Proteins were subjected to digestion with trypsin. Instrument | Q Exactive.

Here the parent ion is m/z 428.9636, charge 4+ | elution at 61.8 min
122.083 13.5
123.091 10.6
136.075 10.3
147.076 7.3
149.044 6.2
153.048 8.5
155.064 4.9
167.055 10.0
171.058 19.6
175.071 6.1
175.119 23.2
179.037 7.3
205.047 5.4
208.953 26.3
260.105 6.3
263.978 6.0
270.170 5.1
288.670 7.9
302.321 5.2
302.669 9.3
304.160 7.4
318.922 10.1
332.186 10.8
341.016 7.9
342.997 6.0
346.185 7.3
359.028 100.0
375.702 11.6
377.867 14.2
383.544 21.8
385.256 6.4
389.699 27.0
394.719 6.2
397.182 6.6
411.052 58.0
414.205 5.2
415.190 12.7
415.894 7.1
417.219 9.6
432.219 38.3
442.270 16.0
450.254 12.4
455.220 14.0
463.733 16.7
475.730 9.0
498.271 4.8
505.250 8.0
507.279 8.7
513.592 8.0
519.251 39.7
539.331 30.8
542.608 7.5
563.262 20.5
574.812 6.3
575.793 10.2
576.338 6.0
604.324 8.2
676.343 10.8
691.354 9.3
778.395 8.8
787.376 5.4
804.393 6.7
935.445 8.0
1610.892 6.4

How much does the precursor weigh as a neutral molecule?
That works out to 1711.825 Da: (m/z − 1.00728) × 4.

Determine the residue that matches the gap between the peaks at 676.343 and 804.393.
The observed gap, 128.050, agrees with the residue mass of glutamine (Q), 128.059.

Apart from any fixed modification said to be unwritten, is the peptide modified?
No, none.

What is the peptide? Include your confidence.
SSGVRGPHMQLMQER (confidence 99%)

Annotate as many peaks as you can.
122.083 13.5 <none>
123.091 10.6 <none>
136.075 10.3 <none>
147.076 7.3 <a_2>
149.044 6.2 <none>
153.048 8.5 <none>
155.064 4.9 <none>
167.055 10.0 <none>
171.058 19.6 <none>
175.071 6.1 <b_2>
175.119 23.2 <y_1>
179.037 7.3 <none>
205.047 5.4 <none>
208.953 26.3 <none>
260.105 6.3 <none>
263.978 6.0 <none>
270.170 5.1 <none>
288.670 7.9 <none>
302.321 5.2 <none>
302.669 9.3 <none>
304.160 7.4 <y_2>
318.922 10.1 <none>
332.186 10.8 <none>
341.016 7.9 <none>
342.997 6.0 <none>
346.185 7.3 <none>
359.028 100.0 <none>
375.702 11.6 <none>
377.867 14.2 <none>
383.544 21.8 <none>
385.256 6.4 <none>
389.699 27.0 <b_8++>
394.719 6.2 <none>
397.182 6.6 <none>
411.052 58.0 <none>
414.205 5.2 <y_3-H2O>
415.190 12.7 <y_3-NH3>
415.894 7.1 <none>
417.219 9.6 <none>
432.219 38.3 <y_3>
442.270 16.0 <none>
450.254 12.4 <none>
455.220 14.0 <b_9++>
463.733 16.7 <none>
475.730 9.0 <none>
498.271 4.8 <none>
505.250 8.0 <none>
507.279 8.7 <none>
513.592 8.0 <y_13+++>
519.251 39.7 <b_10++>
539.331 30.8 <none>
542.608 7.5 <y_14+++>
563.262 20.5 <y_4>
574.812 6.3 <none>
575.793 10.2 <b_11++>
576.338 6.0 <none>
604.324 8.2 <none>
676.343 10.8 <y_5>
691.354 9.3 <none>
778.395 8.8 <b_8>
787.376 5.4 <y_6-NH3>
804.393 6.7 <y_6>
935.445 8.0 <y_7>
1610.892 6.4 <none>

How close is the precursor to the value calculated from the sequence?
The computed m/z is 428.9634; the error is therefore +0.4 ppm.

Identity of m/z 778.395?
The peak at m/z 778.395 is the ion b_8, which here means the first 8 residues (SSGVRGPH), charge 1+.